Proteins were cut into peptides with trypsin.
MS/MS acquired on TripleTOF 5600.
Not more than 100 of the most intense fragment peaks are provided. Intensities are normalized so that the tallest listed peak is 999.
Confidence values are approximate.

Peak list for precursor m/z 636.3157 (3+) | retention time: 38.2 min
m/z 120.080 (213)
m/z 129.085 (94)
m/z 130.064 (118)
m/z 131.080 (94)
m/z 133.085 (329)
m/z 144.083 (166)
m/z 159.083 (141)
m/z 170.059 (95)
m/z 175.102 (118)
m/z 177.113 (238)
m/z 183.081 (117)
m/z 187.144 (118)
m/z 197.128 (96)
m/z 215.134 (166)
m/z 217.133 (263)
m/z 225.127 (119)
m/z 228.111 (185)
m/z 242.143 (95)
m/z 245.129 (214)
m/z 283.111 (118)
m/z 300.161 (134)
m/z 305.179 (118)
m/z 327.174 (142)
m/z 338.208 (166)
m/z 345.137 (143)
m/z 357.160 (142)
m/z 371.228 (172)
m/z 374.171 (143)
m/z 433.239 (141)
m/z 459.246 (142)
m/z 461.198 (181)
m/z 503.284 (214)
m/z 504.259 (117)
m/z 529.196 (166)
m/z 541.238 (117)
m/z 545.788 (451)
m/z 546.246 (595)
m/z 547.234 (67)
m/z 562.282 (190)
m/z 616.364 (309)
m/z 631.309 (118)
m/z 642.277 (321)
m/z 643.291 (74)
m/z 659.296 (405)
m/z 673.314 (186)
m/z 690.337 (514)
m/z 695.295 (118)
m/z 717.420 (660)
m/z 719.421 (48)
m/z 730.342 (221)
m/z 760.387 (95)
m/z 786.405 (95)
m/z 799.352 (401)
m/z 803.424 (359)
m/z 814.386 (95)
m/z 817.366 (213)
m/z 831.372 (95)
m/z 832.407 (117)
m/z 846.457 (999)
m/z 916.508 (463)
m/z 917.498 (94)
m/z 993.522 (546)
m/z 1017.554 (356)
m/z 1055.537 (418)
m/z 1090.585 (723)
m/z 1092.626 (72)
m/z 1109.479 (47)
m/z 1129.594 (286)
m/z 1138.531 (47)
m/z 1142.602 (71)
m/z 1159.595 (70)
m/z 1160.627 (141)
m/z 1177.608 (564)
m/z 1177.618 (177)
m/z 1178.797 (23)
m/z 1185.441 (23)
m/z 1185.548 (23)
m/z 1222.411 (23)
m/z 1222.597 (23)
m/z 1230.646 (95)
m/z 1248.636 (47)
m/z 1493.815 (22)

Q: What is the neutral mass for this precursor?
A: 1905.925 Da, where the mass equals 3 times (m/z − 1.00728).

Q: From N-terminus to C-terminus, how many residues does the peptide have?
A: It has 18 residues.

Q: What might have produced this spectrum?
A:
1) TGADSNLASPFETLDQLK, 0.99

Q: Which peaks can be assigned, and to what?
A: 846.457 y7 | 1090.585 y9 | 717.420 y6 | 1177.608 y10 | 993.522 y8 | 545.788 y9^2+ | 659.296 b7 | 799.352 b9-H2O | 642.277 b7-NH3 | 616.364 y5 | 217.133 int(PF-CO) | 730.342 b8 | 503.284 y4 | 245.129 int(PF) | 120.080 imm(F) | 817.366 b9 | 461.198 int(SPFE) | 371.228 y3-NH3 | 529.196 b6-NH3 | 345.137 b4 | 374.171 int(PFE) | 1230.646 y11-H2O | 131.080 a2 | 1159.595 y10-H2O | 1248.636 y11

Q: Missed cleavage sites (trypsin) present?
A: Zero.

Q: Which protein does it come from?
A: Peroxidase (E6C27_scaffold366G00100, A0A5A7TAE6), residues 157 to 174 (shared; other genes: 1).

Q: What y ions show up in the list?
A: y4, y5, y6, y7, y8, y9, y10 and y11.